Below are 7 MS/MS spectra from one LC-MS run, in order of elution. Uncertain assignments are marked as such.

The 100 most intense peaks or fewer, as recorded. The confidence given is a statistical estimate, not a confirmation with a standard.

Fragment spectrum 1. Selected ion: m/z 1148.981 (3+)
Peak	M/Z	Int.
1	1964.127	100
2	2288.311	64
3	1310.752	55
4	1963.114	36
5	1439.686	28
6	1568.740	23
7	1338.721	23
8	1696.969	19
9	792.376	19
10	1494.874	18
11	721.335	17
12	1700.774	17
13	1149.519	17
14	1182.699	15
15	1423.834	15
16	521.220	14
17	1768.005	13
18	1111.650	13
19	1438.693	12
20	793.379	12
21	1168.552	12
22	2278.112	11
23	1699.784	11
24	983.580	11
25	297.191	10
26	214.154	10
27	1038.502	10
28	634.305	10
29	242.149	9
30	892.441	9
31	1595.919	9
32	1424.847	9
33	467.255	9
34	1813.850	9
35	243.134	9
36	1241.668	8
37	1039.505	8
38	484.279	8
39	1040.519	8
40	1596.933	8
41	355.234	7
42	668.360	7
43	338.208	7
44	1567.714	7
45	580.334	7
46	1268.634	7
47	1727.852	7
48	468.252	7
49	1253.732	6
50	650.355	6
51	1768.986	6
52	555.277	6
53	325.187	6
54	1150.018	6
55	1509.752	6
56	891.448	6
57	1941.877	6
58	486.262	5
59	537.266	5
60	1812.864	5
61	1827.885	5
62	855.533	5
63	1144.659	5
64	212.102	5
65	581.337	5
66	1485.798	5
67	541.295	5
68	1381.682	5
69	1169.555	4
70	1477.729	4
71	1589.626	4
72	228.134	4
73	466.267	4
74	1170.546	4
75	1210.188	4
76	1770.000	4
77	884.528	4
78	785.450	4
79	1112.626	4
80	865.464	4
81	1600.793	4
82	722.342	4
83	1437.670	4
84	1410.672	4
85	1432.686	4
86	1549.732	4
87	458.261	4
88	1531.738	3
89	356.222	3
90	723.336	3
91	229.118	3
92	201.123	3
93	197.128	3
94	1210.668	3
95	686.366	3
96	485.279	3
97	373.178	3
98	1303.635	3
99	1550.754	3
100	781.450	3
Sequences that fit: unidentified

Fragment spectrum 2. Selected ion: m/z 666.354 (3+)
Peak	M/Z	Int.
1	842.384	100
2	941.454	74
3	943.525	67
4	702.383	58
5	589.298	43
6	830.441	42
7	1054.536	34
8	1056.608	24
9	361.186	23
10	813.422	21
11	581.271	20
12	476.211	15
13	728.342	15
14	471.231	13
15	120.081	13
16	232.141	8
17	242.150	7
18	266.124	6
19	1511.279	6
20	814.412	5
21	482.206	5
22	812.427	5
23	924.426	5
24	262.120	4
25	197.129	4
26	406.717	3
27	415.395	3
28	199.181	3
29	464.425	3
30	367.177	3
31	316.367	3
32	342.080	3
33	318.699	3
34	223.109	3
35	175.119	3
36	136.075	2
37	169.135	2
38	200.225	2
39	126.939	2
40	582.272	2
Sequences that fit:
- AH[Carbamidomethyl]TDVFNVLLQILDEGR: possible
- [Carbamidomethyl]-AHTDVFNVLLQILDEGR: unlikely
The site of the modification is ambiguous.
Fragment assignments, taking the likeliest candidate: 120.081 (imm. F), 175.119 (y1), 232.141 (y2), 242.150 (internal-LQ), 262.120 (internal-FN), 266.124 (b2), 361.186 (y3), 367.177 (b3), 406.717 (y7-H2O++), 471.231 (b8++), 476.211 (y4), 482.206 (b4), 581.271 (b5), 582.272 (b5 isotope), 589.298 (y5), 702.383 (y6), 728.342 (b6), 812.427 (y7-H2O), 813.422 (y7-NH3), 830.441 (y7), 842.384 (b7), 924.426 (b8-NH3), 941.454 (b8), 943.525 (y8), 1054.536 (b9), 1056.608 (y9)

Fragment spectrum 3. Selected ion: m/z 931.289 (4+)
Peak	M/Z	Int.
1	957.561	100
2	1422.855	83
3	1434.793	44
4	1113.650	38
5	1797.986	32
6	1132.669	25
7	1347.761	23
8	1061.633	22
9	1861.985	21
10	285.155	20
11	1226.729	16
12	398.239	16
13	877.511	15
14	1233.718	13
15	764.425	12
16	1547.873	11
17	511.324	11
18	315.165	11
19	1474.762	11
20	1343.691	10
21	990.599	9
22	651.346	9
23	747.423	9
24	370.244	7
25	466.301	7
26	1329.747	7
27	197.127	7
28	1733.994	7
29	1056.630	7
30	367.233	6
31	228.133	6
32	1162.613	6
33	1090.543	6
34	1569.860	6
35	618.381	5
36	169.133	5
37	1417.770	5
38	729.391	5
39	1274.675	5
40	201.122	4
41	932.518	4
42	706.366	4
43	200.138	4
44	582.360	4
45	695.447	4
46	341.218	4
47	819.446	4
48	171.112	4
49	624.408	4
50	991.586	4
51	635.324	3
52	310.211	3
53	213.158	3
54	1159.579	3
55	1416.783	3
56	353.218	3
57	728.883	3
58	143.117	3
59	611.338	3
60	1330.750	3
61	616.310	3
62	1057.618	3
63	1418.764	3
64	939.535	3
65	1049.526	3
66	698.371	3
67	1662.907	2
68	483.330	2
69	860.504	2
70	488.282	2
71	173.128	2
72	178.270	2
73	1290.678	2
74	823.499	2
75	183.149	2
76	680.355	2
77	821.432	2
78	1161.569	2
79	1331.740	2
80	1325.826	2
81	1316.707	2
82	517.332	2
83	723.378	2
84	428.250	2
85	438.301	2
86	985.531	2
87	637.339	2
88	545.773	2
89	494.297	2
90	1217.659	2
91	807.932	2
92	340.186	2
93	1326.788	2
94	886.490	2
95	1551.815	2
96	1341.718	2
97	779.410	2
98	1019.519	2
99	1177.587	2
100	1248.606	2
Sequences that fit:
- GINIIIAGAGGAAHLPGMVASLTTLPVIGVPIETK[Acetyl]SLK: likely
- GINIIIAGAGGAAHLPGMVASLTTLPVIGVPIETKSLK[Acetyl]: unlikely
The site of the modification is ambiguous.
Fragment assignments, taking the likeliest candidate: 143.117 (a2), 169.133 (internal-PV-CO), 171.112 (b2), 173.128 (internal-SL-CO), 197.127 (internal-PV), 200.138 (internal-IN-CO), 201.122 (internal-SL), 213.158 (internal-VI), 228.133 (internal-IN), 285.155 (b3), 310.211 (internal-LPV), 340.186 (internal-PIE), 341.218 (internal-INI), 367.233 (internal-PVIG), 370.244 (a4), 398.239 (b4), 466.301 (internal-PVIGV), 483.330 (a5), 494.297 (b5-NH3), 511.324 (b5), 517.332 (y4), 611.338 (internal-PIETK[Acetyl]), 618.381 (y5), 624.408 (b6), 695.447 (b7), 698.371 (internal-PIETK[Acetyl]S), 747.423 (y6), 807.932 (b18++), 823.499 (b9), 860.504 (y7), 939.535 (y8-H2O), 957.561 (y8), 1056.630 (y9), 1113.650 (y10), 1226.729 (y11), 1329.747 (b15), 1330.750 (b15 isotope), 1422.855 (y13)

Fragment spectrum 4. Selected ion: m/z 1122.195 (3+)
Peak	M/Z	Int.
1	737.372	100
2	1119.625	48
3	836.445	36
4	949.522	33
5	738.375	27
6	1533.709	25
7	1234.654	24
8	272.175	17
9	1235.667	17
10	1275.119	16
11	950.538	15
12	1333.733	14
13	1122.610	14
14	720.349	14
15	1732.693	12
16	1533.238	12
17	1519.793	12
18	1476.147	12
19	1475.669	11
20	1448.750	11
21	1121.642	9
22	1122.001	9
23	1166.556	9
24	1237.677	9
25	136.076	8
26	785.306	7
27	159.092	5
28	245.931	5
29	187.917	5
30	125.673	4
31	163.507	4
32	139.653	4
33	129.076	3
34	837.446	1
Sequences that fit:
- WIDSSEVTDENAAEYLADVDGILVPGGFGFR with a sodium ion in place of a proton (+21.982 Da); the site is not settled: possible
Fragment assignments: 136.076 (imm. Y), 159.092 (imm. W), 272.175 (a2), 720.349 (y7-NH3), 737.372 (y7), 738.375 (y7 isotope), 836.445 (y8), 837.446 (y8 isotope), 949.522 (y9), 1119.625 (y11), 1166.556 (y22++), 1234.654 (y12), 1235.667 (y12 isotope), 1333.733 (y13), 1448.750 (y14), 1475.669 (y28++), 1519.793 (y15), 1732.693 (b15)

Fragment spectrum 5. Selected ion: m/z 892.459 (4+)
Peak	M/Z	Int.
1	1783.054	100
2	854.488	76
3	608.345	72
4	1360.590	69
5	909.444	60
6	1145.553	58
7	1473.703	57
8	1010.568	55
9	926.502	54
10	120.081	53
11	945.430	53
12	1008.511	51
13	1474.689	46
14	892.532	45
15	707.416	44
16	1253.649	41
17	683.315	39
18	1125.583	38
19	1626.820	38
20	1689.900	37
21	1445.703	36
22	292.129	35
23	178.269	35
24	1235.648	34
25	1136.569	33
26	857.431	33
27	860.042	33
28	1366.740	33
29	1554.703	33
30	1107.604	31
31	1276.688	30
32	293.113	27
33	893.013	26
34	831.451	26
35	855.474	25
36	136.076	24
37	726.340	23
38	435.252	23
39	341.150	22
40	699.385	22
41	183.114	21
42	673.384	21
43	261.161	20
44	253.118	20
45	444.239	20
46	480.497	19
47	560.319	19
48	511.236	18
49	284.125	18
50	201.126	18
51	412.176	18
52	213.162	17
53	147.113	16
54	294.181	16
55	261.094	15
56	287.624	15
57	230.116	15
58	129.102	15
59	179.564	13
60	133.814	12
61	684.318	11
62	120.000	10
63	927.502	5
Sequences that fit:
- LPVVNFAAGGVATPQDAALM[Oxidation]MELGADGVFVGSGIFK at M+1: likely
- LPVVNFAAGGVATPQDAALMM[Oxidation]ELGADGVFVGSGIFK at M+1: unlikely
The site of the modification is ambiguous.
Fragment assignments, taking the likeliest candidate: 120.081 (imm. F), 129.102 (y1-H2O), 147.113 (y1), 294.181 (y2), 608.345 (y6), 707.416 (y7), 854.488 (y8), 926.502 (b10), 927.502 (b10 isotope), 1010.568 (y10), 1107.604 (y11-H2O), 1125.583 (y11), 1136.569 (y22++), 1235.648 (y13-H2O), 1253.649 (y13), 1276.688 (b14-H2O), 1366.740 (y14), 1626.820 (y16)

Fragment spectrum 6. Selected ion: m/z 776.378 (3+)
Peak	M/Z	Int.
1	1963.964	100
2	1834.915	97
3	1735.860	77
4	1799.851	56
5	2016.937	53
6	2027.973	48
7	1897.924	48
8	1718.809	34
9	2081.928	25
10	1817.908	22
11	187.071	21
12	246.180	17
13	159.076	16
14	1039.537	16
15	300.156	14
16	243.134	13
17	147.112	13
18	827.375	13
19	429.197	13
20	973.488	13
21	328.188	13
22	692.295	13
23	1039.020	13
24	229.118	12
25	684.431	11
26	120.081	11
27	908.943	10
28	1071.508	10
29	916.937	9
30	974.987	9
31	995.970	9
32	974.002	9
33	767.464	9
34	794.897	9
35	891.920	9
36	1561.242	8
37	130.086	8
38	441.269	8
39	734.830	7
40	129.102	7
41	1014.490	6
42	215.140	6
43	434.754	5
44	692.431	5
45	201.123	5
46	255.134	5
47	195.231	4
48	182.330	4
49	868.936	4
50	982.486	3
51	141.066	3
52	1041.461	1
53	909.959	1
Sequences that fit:
- DALEVFEEAINNIM[Oxidation]PVLEVK with a calcium ion in place of two protons (+37.947 Da) (unlocalised): possible
Fragment assignments: 120.081 (imm. F), 129.102 (y1-H2O), 130.086 (y1-NH3), 147.112 (y1), 159.076 (a2), 187.071 (b2), 246.180 (y2), 300.156 (b3), 429.197 (b4), 441.269 (internal-VLEV), 684.431 (y6), 767.464 (y7-CH4SO), 891.920 (y15-NH3++), 982.486 (y17-CH4SO++), 1014.490 (y17++), 1735.860 (y15-CH4SO), 1799.851 (y15), 1834.915 (y16-CH4SO), 1963.964 (y17-CH4SO), 2027.973 (y17), 2081.928 (b18)

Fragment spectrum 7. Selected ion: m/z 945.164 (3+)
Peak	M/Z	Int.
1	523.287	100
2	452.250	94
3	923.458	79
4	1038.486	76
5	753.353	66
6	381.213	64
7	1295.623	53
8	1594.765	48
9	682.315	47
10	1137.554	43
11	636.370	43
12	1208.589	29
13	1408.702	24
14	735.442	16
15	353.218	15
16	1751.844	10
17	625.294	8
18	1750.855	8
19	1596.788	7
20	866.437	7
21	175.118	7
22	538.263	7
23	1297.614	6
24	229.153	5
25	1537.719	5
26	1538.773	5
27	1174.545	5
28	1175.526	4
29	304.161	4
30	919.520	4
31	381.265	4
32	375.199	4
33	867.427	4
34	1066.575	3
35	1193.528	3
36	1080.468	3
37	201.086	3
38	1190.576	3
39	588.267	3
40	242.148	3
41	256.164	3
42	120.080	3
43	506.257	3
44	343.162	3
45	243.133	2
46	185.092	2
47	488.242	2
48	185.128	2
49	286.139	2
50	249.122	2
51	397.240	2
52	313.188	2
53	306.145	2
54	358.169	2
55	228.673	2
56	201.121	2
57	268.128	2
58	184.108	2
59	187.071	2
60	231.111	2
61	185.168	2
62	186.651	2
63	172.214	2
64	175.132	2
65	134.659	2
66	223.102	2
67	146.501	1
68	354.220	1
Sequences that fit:
- LN[Ammonia-loss]GLAALVTTFGVGELSAVNGIAGSYAER: likely
Fragment assignments: 120.080 (imm. F), 175.118 (y1), 185.128 (internal-LA), 187.071 (internal-GE), 201.086 (internal-AE), 201.121 (internal-VT), 231.111 (internal-TF-H2O), 242.148 (internal-GLA), 243.133 (internal-EL), 249.122 (internal-TF), 256.164 (internal-LAA), 268.128 (b3), 286.139 (internal-VGE), 304.161 (y2), 306.145 (internal-TFG), 313.188 (internal-GLAA), 343.162 (internal-GVGE), 353.218 (a4), 354.220 (a4 isotope), 358.169 (y3-NH3), 375.199 (y3), 381.213 (b4), 452.250 (b5), 506.257 (b6-NH3), 523.287 (b6), 538.263 (y4), 625.294 (y5), 636.370 (b7), 682.315 (y6), 735.442 (b8), 753.353 (y7), 866.437 (y8), 919.520 (b10-H2O), 923.458 (y9), 1190.576 (y12-NH3)

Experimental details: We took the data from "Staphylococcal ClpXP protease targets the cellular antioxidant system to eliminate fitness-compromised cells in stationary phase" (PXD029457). The sample material stems from Staphylococcus aureus. The study asks how Staphylococcus aureus maintains population fitness in stationary phase after growth with excess glucose, proposing that acetate-induced protein damage triggers ClpXP-dependent cell death by degrading antioxidant capacity. Proteomes of a clpP mutant and wild type were compared in stationary phase, with three biological replicates per group. Protease: trypsin. Instrument for these spectra: Orbitrap Fusion Lumos.